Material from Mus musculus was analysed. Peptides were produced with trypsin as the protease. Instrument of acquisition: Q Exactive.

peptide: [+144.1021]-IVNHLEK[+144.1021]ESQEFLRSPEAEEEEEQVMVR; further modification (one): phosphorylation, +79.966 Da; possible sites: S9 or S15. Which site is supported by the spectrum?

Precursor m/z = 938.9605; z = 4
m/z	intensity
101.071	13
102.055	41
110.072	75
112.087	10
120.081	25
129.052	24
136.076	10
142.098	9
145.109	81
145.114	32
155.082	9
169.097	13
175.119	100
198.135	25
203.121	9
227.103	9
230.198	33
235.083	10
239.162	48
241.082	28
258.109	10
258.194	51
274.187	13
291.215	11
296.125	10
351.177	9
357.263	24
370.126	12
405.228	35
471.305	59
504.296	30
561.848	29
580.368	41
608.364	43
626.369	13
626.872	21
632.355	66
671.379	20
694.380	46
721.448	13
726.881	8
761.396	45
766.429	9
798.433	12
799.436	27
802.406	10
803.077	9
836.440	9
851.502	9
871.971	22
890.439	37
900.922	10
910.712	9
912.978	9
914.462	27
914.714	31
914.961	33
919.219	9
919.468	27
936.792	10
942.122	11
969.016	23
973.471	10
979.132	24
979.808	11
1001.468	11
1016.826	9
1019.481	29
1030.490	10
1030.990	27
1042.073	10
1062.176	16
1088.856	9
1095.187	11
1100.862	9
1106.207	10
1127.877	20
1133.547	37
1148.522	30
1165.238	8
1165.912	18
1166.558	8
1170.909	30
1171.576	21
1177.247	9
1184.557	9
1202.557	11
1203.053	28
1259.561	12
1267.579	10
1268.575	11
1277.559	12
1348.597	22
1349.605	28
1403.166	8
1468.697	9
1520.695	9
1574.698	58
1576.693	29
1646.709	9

The observation of b14+++ at 671.379, b11++ at 798.433 and b12++ at 871.971 is consistent with S15 and inconsistent with S9. S15 bears the modification, and the peptide is [+144.1021]-IVNHLEK[+144.1021]ESQEFLRS[+79.9663]PEAEEEEEQVMVR.

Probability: 0.99
Peak identities:
- 101.071: imm Q
- 102.055: imm E
- 110.072: imm H
- 112.087: imm R-NH3
- 120.081: imm F
- 145.109: intact tag
- 175.119: y1
- 227.103: int. PE
- 230.198: a1
- 258.109: int. QE
- 258.194: b1
- 274.187: y2
- 351.177: int. VNH
- 357.263: b2
- 405.228: y3
- 471.305: b3
- 504.296: y4
- 561.848: b7++
- 580.368: a4
- 608.364: b4
- 626.369: b8++
- 632.355: y5
- 671.379: b14+++
- 721.448: b5
- 761.396: y6
- 798.433: b11++
- 802.406: b17+++
- 871.971: b12++
- 890.439: y7
- 914.462: parent-H3PO4++++
- 914.714: parent-H3PO4++++ isotope
- 914.961: parent-H3PO4++++ 2nd isotope
- 1001.468: y8-H2O
- 1019.481: y8
- 1030.490: y17-H3PO4++
- 1148.522: y9
- 1202.557: y20-H3PO4++
- 1203.053: y20-H3PO4++ isotope
- 1259.561: y10-H2O
- 1277.559: y10
- 1348.597: y11
- 1349.605: y11 isotope
- 1403.166: y22-H3PO4++
- 1574.698: y13